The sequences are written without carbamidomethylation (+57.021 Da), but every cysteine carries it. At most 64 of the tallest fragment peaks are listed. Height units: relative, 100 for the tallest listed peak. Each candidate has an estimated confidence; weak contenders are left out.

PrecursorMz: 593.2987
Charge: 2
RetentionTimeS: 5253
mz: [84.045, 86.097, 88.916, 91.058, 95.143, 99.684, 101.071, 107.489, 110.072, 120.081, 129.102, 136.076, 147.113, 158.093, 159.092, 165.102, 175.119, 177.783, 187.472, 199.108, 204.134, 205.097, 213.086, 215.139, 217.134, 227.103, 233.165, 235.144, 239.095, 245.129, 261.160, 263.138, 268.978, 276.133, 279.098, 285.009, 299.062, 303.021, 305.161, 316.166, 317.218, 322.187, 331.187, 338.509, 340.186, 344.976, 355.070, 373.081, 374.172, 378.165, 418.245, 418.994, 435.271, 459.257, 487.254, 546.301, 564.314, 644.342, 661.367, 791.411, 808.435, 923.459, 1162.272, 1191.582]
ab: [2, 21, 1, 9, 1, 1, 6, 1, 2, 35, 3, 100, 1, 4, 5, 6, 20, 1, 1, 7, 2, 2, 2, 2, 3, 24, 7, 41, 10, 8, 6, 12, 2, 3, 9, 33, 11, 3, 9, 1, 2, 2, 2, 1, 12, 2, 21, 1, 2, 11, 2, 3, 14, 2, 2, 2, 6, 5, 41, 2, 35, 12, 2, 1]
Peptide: VYDFPELFR
P(correct): 0.99
Chemical formula: C58H80N12O15
Theoretical neutral mass: 1184.5866 Da
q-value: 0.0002
Protein: Acetyl-CoA carboxylase (ACC1, Q00955)
Position in protein: 1508-1516
Species: Saccharomyces cerevisiae
Explained peaks: 84.05 [imm. E-H2O] | 86.10 [imm. L/I] | 120.08 [imm. F] | 136.08 [imm. Y] | 158.09 [y(1)-NH3] | 175.12 [y(1)] | 199.11 [int(PE-CO)] | 227.10 [int(PE)] | 233.17 [int(LF-CO)] | 235.14 [a(2)] | 245.13 [b(2)-H2O] | 261.16 [int(LF)] | 263.14 [b(2)] | 279.10 [int(YD)] | 305.16 [y(2)-NH3] | 322.19 [y(2)] | 331.19 [y(5)²⁺] | 340.19 [int(PEL)] | 374.17 [int(FPE)] | 378.17 [b(3)] | 418.25 [y(3)-NH3] | 435.27 [y(3)] | 487.25 [int(FPEL)] | 546.30 [y(4)-H2O] | 564.31 [y(4)] | 644.34 [y(5)-NH3] | 661.37 [y(5)] | 791.41 [y(6)-NH3] | 808.44 [y(6)] | 923.46 [y(7)]

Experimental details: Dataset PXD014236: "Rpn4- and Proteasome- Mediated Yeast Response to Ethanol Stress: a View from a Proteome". Derived from Saccharomyces cerevisiae. Conditions of this sample: medium: YPD. Protein digestion was performed with trypsin. MS/MS acquired on Q Exactive HF.